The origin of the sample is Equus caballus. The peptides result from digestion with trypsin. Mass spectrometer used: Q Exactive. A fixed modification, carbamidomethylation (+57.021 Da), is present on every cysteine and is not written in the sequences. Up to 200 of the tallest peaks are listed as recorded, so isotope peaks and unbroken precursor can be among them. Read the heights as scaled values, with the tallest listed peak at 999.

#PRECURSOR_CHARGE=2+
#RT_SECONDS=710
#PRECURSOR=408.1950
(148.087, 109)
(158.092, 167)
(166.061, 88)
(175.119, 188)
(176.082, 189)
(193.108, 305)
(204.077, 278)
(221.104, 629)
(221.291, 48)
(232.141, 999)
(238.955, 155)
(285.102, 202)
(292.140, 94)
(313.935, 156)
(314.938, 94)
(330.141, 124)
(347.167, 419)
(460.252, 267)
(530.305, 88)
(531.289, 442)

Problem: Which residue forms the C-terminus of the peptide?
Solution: Arginine, symbol R.

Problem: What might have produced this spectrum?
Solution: M(ox)HAIN(deam)GR - 95%

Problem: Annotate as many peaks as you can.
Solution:
- y1, 175.119
- y2, 232.141
- y3, 347.167
- y4, 460.252
- y5, 531.289
- b2, 285.102
- y1-NH3, 158.092
- y3-NH3, 330.141
- b2-CH4SO, 221.104
- b3-CH4SO, 292.140

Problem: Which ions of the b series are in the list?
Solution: b2.

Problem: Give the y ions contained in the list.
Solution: y1, y2, y3, y4 and y5.